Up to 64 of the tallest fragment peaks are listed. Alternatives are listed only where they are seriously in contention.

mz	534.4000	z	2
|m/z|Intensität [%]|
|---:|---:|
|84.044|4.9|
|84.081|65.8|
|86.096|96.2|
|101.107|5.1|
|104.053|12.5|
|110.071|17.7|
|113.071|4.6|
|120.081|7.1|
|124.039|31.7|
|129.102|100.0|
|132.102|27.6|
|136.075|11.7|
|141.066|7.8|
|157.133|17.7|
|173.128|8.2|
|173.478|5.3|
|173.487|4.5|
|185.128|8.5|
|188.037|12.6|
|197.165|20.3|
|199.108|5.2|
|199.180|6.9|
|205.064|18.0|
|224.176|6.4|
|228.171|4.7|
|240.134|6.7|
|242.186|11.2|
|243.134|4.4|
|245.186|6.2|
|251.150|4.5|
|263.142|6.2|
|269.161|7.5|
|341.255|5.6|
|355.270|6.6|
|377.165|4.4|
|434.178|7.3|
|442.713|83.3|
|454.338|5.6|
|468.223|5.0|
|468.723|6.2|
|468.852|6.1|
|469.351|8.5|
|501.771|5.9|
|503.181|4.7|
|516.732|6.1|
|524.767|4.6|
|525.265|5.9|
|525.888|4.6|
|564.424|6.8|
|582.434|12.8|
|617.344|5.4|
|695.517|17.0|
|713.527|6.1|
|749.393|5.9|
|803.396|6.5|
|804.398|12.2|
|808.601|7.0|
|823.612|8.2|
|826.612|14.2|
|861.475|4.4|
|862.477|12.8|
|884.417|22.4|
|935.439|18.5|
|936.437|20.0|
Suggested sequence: KLKVLKILL (prob. 0.90); alternatively KLKVLIKLL (prob. 0.05)
The peaks leave doubt about the order of one residue pair.
Mods: none
Chemical formula: C53H102N12O10
Monoisotopic mass: 1066.7842 Da
Error: +1.2 ppm
Intensity explained: 33%
Backbone bonds with an ion: 5 of 8
Source protein: AP-4 complex accessory subunit Tepsin (TEPSIN, Q96N21)
Protein positions: 69-77
Observed mass: 1066.785 Da
Order taken from the database: K1-L2, K3-V4, K6-I7
Fragment matches, taking the likeliest candidate: 84.081: Imm-K-NH3; 86.096: Imm-L/I; 101.107: a1; 132.102: y1; 224.176: b2-H2O; 242.186: b2; 245.186: y2; 341.255: LKV internal; 355.270: LKI internal; 454.338: LKVL internal; 468.852: b8²⁺; 469.351: b4; 525.888: p-NH3²⁺; 564.424: b5-H2O; 582.434: b5; 823.612: b7; 826.612: y7

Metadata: Source species: Homo sapiens. Sample conditions: run type: fraction series; strain: SK-N-MC expressing HLA-A*02:01; material: cells; health: Ewing sarcoma; treatment: interferon gamma; dose: 100 IU/mL; time: 24 h; extract: HLA class I peptides (bb7.2 immunoprecipitation); fraction: 8. The workflow contained no protease digestion step. Acquired on Orbitrap Fusion with HCD.